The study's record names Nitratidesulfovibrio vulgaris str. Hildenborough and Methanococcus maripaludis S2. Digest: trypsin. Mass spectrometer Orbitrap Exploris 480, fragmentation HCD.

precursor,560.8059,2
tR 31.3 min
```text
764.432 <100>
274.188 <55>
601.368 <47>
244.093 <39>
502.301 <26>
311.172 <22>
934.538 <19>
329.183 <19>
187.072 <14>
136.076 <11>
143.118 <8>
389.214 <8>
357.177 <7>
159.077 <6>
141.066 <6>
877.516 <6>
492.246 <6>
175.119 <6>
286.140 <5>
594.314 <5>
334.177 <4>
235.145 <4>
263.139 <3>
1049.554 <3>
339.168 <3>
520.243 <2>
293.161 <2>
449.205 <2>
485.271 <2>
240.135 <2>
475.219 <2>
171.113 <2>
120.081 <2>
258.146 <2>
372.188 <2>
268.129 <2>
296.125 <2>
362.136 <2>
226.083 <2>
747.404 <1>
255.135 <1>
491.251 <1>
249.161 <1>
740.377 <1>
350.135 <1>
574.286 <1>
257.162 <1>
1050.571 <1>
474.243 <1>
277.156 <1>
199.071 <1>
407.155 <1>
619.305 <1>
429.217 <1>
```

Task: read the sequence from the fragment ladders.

The precursor m/z of 560.8059 at charge 2+ translates to a neutral mass of 1119.597 Da.

y series, C-terminal residue first, counted from water plus a proton (19.018):
y1 175.119: +156.101 = R
y2 274.188: +99.069 = V
y3 389.214: +115.026 = D
y4 502.301: +113.087 = L/I
y5 601.368: +99.067 = V
y6 764.432: +163.064 = Y
y7 877.516: +113.084 = L/I
y8 934.538: +57.022 = G
Subtracting the last y ion from MH+: 186.07 = tentatively W, or A + D, or E + G, order unknown

Start at 1.007 (a proton) and follow the b series from the N-terminus:
b? 187.072: +186.065 = tentatively W, or A + D, or E + G, order unknown
b? 244.093: +57.021 = G
b? 357.177: +113.084 = L/I
b? 520.243: +163.066 = Y
b? 619.305: +99.062 = V

Together the steps give <186.065>GLYVLDVR, with each open stretch written as its mass. L is written for L/I.

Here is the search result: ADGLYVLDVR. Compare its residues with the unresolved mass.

AD weighs 186.064, for the gap of 186.065.
The whole peptide comes to 1119.592 Da, against 1119.597 measured.

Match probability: 99%
Peak labels:
- 764.432: y6
- 274.188: y2
- 601.368: y5
- 244.093: b3
- 502.301: y4
- 934.538: y8
- 329.183: a4
- 187.072: b2
- 136.076: Y immonium
- 143.118: int(GL-CO)
- 389.214: y3
- 357.177: b4
- 159.077: a2
- 877.516: y7
- 492.246: a5
- 175.119: y1
- 286.140: int(DGL)
- 334.177: int(GLY)
- 235.145: int(YV-CO)
- 263.139: int(YV)
- 339.168: b4-H2O
- 520.243: b5
- 449.205: int(DGLY)
- 485.271: y4-NH3
- 171.113: int(GL)
- 372.188: y3-NH3
- 226.083: b3-H2O
- 747.404: y6-NH3
- 491.251: int(YVLD)
- 249.161: int(LY-CO)
- 257.162: y2-NH3
- 277.156: int(LY)
- 619.305: b6